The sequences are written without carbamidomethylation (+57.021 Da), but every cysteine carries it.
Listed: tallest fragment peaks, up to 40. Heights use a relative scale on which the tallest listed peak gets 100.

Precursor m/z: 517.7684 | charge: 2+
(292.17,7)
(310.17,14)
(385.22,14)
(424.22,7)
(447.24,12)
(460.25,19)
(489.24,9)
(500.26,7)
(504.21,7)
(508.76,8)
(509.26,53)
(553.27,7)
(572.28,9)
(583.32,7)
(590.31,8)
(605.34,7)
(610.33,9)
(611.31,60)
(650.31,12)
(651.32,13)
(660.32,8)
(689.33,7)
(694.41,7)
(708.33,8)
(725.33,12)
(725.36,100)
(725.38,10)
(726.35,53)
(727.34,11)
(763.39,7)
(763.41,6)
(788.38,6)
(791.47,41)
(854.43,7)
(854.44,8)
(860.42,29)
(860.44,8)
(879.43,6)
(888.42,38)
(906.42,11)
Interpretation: DRLPENYK 99%
Mods: none
Theoretical neutral mass: 1033.5193 Da
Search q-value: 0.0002
From protein: glycogen phosphorylase (NEF87_001504, A0ABY6HNY2)
Neutral mass: 1033.522 Da
Peak identities:
(292.17,7) = none
(310.17,14) = y2+
(385.22,14) = b3+
(424.22,7) = y3+
(447.24,12) = none
(460.25,19) = y7++
(489.24,9) = none
(500.26,7) = none
(504.21,7) = PENY internal
(508.76,8) = precursor-H2O++
(509.26,53) = precursor-NH3++
(553.27,7) = y4+
(572.28,9) = none
(583.32,7) = a5+
(590.31,8) = none
(605.34,7) = none
(610.33,9) = none
(611.31,60) = b5+
(650.31,12) = y5+
(651.32,13) = none
(660.32,8) = none
(689.33,7) = none
(694.41,7) = none
(708.33,8) = b6-NH3+
(725.33,12) = none
(725.36,100) = b6+
(725.38,10) = none
(726.35,53) = none
(727.34,11) = none
(763.39,7) = y6+
(763.41,6) = none
(788.38,6) = none
(791.47,41) = none
(854.43,7) = none
(854.44,8) = none
(860.42,29) = a7+
(860.44,8) = none
(879.43,6) = none
(888.42,38) = b7+
(906.42,11) = none

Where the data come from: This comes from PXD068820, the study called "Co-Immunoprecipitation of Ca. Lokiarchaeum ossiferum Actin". Sample organism: Candidatus Lokiarchaeum ossiferum. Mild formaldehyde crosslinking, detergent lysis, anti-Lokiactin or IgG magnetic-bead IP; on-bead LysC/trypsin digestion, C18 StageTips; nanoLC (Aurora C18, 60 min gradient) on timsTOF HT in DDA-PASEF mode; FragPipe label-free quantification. Conditions of this sample: material: formaldehyde-crosslinked cell lysate; treatment: IgG beads (control); extract: immunoprecipitation, on-bead digest. Protease used: trypsin. MS/MS acquired on timsTOF HT.